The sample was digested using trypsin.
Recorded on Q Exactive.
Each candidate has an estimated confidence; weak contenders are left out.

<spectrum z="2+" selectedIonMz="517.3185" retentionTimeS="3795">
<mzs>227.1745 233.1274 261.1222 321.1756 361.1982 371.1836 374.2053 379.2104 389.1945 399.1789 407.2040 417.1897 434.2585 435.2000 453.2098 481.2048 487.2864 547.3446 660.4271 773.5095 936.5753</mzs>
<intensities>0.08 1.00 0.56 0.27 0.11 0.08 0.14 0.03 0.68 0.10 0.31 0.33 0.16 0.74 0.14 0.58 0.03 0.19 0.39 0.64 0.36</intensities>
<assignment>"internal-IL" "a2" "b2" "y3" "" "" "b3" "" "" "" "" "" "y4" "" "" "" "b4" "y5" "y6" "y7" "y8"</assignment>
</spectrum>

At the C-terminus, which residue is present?
It is lysine (K).

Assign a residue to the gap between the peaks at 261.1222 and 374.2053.
The residue matching the gap of 113.0831 is leucine or isoleucine (L/I), residue mass 113.0841.

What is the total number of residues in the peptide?
9 residues in total.

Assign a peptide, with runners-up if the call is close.
PYILLLSSK
Estimated confidence: 99%

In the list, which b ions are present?
b2, b3 and b4.

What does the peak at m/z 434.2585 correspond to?
The peak at m/z 434.2585 belongs to y4, i.e. the last 4 residues (LSSK), charge 1+.

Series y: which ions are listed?
y3, y4, y5, y6, y7 and y8.

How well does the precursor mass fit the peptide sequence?
Theoretical m/z 517.3182; mass error +0.5 ppm.